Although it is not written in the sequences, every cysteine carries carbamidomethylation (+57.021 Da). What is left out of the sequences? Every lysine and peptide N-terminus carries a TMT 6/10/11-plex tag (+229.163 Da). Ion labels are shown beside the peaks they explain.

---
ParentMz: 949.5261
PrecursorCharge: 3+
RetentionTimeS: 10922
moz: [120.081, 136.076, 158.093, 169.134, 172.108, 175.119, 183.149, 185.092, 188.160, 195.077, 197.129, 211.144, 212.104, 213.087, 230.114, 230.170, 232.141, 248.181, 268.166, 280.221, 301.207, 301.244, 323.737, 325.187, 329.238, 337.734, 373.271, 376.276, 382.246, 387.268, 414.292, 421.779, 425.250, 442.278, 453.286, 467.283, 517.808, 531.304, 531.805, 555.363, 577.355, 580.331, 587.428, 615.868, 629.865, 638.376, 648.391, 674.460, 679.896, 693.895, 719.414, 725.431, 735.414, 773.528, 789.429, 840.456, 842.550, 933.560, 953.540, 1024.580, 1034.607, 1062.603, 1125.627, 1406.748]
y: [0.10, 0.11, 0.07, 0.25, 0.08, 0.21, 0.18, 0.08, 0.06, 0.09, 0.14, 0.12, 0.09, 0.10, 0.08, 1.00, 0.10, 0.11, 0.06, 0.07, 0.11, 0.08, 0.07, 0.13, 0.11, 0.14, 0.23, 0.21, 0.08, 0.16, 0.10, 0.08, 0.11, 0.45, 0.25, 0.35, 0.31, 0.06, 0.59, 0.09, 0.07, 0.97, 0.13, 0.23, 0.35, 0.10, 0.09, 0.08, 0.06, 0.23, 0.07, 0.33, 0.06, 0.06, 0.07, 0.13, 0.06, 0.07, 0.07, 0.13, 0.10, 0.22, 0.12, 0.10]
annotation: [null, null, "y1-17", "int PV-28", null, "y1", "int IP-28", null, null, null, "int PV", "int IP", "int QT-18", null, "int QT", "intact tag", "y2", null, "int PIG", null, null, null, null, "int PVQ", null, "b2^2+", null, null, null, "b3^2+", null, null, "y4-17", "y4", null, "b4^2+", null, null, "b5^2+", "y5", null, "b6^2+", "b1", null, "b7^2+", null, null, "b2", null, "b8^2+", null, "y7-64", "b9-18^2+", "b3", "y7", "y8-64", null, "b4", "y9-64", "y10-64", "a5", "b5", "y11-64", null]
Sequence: KSVCEPVQTGITAIDSM(+15.99)IPIGR
Certainty: high, 99%
Chemical formula: C117[13C]8H214N30[15N]2O38S2
Theoretical neutral mass: 2845.5447 Da
Matched intensity: 69%
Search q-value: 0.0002
Source protein: ATP synthase subunit alpha, chloroplastic (atpA, Q4G397)
Residues: 141-162
Organism: Emiliania huxleyi
Precursor neutral mass: 2845.556 Da

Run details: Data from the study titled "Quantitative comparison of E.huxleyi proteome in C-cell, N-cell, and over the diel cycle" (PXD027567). In terms of species, the sample is from Emiliania huxleyi. Digestion enzyme: trypsin. Acquired on Q Exactive HF with HCD.